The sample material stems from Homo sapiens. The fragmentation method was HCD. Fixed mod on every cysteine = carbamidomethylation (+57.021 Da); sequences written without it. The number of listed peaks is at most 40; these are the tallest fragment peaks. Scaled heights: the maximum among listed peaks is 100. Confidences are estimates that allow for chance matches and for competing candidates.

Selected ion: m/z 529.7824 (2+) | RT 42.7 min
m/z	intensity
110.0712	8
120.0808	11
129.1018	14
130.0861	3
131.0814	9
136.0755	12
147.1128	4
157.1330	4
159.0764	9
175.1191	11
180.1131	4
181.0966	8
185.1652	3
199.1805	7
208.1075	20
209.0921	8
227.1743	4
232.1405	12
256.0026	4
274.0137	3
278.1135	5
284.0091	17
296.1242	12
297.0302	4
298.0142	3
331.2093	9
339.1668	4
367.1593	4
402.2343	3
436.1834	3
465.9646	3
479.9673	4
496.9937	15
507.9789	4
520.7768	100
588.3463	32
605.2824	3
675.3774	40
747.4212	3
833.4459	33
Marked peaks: {"175.1191": "y1 +R", "232.1405": "y2 +G", "331.2093": "y3 +V", "588.3463": "y6 +GSL", "675.3774": "y7 +S", "833.4459": "y9 +SA", "208.1075": "b2-H2O", "209.0921": "b2-NH3", "296.1242": "b3-NH3", "367.1593": "b4-NH3", "520.7768": "precursor-H2O++", "131.0814": "int SA-CO", "159.0764": "int SA"}
Suggested sequence: QPSASGSLVGR
Estimated confidence: 0.99
PTMs: none
Intensity explained: 65%
Cleavages seen: 6 of 10
Observed mass: 1057.550 Da